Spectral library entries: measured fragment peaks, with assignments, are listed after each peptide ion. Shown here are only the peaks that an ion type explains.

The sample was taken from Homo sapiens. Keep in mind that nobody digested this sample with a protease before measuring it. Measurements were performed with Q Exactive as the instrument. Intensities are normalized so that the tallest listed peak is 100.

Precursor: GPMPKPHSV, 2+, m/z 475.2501
155.082=60 (b2); 187.108=1 (y2-H2O); 201.105=4 (internal PM-CO); 205.118=10 (y2); 226.155=7 (internal PK)
229.100=2 (internal PM); 235.119=14 (internal PH); 258.127=8 (a3); 268.111=6 (b3-H2O); 286.122=7 (b3)
322.149=2 (internal PHS); 342.177=5 (y3); 421.219=18 (y4-H2O); 439.230=54 (y4); 460.266=15 (internal PKPH)
547.298=12 (internal PKPHS); 567.322=8 (y5); 646.366=15 (y6-H2O); 664.377=100 (y6); 717.381=6 (a7)
745.380=17 (b7); 795.418=29 (y7); 832.411=9 (b8); 892.470=4 (y8)
Estimated probability: 0.99